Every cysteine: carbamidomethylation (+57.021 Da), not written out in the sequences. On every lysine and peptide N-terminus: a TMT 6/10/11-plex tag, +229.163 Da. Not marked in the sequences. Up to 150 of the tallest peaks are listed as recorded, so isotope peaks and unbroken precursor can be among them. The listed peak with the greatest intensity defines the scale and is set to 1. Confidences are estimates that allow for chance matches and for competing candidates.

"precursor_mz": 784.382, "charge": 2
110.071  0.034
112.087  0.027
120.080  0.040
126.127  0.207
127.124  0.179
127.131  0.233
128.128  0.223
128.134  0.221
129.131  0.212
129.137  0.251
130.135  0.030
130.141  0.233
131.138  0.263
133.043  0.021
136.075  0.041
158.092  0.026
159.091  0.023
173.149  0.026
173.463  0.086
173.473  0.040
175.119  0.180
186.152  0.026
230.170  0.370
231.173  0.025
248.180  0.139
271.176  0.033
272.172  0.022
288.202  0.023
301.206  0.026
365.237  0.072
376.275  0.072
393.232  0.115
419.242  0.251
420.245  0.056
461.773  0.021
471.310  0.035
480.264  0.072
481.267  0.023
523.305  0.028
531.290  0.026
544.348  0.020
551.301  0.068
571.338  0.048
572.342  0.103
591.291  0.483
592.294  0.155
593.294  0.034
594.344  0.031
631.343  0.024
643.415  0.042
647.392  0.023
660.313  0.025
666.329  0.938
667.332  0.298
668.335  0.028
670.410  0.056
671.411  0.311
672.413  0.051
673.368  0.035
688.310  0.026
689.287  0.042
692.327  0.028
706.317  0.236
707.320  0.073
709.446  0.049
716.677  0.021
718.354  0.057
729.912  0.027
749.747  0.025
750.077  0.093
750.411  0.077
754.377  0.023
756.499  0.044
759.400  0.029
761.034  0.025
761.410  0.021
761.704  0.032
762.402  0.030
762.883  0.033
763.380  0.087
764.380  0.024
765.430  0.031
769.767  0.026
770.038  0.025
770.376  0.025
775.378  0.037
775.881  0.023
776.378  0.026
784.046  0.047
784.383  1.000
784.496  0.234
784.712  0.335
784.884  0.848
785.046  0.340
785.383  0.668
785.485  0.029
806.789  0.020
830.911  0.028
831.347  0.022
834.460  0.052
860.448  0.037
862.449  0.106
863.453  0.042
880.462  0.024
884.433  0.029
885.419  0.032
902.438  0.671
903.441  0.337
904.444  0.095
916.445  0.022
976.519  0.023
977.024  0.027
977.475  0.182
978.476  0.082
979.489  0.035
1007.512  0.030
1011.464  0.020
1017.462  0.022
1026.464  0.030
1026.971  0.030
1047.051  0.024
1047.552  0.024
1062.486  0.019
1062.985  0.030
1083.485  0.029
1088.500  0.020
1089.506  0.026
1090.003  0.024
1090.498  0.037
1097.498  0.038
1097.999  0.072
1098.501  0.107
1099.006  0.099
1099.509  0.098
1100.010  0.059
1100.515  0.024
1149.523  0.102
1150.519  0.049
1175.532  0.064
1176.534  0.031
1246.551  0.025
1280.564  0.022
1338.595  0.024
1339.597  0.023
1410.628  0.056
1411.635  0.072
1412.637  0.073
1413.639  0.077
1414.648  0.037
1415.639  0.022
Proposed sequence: YSADPVN(+0.98)GDMLR, 99%
Elemental formula: C64[13C]4H107N16[15N]O23S; Monoisotopic mass: 1566.7551 Da; Intensity explained: 69%; Cleavages seen: 10 of 11; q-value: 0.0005; Source protein: Uncharacterized protein (CTHT_0016300, G0S281); Residues: 493-504; Species: Chaetomium thermophilum; Measured neutral mass: 1566.749 Da; Residues the ladder does not order: G8-D9
Annotated peaks:
imm. R-NH3 112.087
reporter 126.127
reporter 127.124
reporter 127.131
reporter 128.128
reporter 128.134
reporter 129.131
reporter 129.137
reporter 130.135
reporter 130.141
reporter 131.138
imm. Y 136.075
y1-NH3 158.092
y1 175.119
intact tag 230.170
intact tag iso1 231.173
y2-NH3 271.176
y2 288.202
a1 365.237
b1 393.232
y3 419.242
y3 iso1 420.245
b2 480.264
b2 iso1 481.267
a3 523.305
b3 551.301
y5 591.291
y5 iso1 592.294
y5 iso2 593.294
b4 666.329
b4 iso1 667.332
b4 iso2 668.335
y6-H2O 688.310
y6-NH3 689.287
y6 706.317
y6 iso1 707.320
b5 763.380
b5 iso1 764.380
p-H2O(2+) 775.378
p-H2O(2+) iso1 775.881
p-H2O(2+) iso2 776.378
p(2+) 784.383
p(2+) iso1 784.884
p(2+) iso2 785.383
b6 862.449
b6 iso1 863.453
y8-H2O 884.433
y8-NH3 885.419
y8 902.438
y8 iso1 903.441
y8 iso2 904.444
b7 977.475
b7 iso1 978.476
y9 1017.462
y10 1088.500
y10 iso1 1089.506
b9 1149.523
b9 iso1 1150.519
y11 1175.532
y11 iso1 1176.534
b10 1280.564

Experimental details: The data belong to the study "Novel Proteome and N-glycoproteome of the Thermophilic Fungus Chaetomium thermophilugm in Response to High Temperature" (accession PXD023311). Sample: Thermochaetoides thermophila. Recorded for this sample: strain: CGMCC 3.17990; material: mycelium; medium: CCM medium; time: 3 days growth; temperature: 30, 50 and 55 °C mixed in one TMT set; fraction: 4. The digest was prepared with trypsin. The spectra come from Q Exactive Plus, and fragmentation was by HCD.